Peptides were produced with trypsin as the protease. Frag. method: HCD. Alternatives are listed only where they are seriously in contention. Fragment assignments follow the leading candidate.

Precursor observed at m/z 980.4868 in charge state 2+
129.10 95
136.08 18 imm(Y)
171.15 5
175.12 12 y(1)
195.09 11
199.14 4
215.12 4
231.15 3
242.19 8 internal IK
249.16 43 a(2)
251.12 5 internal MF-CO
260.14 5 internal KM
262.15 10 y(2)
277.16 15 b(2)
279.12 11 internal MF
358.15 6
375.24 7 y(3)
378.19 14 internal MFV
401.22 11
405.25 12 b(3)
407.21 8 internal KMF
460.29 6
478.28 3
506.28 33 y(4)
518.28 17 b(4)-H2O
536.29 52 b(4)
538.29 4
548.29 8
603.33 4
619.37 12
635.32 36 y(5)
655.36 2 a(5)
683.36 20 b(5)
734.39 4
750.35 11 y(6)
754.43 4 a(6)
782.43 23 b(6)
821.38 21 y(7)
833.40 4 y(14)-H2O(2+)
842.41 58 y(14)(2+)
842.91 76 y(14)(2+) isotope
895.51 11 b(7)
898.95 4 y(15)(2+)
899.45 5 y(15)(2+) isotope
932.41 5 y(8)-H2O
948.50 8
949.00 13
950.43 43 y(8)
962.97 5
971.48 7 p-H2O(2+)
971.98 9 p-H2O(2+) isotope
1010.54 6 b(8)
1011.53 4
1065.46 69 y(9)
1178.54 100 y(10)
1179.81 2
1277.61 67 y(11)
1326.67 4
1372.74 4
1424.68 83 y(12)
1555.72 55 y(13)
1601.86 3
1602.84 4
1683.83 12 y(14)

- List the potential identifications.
  * YIKMFVLDEADEMLSR: secure, 99%

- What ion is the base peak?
  The annotation at m/z 1178.54 is y(10), which stands for the last 10 residues (LDEADEMLSR), charge 1+.

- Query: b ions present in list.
  b2, b3, b4, b5, b6, b7 and b8.

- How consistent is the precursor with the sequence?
  The error is +5.5 ppm, given a calculated m/z of 980.4814.